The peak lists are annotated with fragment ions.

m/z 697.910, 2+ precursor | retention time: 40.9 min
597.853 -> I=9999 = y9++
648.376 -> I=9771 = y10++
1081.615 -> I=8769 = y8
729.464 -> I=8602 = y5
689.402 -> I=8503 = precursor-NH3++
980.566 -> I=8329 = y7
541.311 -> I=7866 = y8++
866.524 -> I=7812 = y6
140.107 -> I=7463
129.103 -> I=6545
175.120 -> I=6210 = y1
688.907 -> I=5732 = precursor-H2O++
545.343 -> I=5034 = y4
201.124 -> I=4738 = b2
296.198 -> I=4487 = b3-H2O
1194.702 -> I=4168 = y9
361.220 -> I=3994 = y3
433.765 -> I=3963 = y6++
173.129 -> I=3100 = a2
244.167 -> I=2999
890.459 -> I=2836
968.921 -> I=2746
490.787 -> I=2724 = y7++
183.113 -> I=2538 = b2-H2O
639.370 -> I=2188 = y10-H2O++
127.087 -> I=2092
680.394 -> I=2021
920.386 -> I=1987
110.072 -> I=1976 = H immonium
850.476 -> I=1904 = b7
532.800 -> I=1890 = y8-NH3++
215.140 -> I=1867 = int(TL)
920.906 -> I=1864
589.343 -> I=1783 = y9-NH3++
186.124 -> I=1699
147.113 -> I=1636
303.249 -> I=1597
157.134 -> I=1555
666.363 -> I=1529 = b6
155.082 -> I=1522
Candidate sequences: {"VTLTNHK(prop)K(prop)SVR": "90%"}
Chemical formula: C61H107N19O18; Theoretical neutral mass: 1393.8041 Da; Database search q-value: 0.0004

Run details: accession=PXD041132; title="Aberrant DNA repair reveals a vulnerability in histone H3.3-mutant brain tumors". The sample was sourced from Homo sapiens. The sample: strain: U2OS; material: cells (histone gel bands from total extract). Proteins were digested with trypsin. MS/MS on Q Exactive HF, fragmentation by HCD.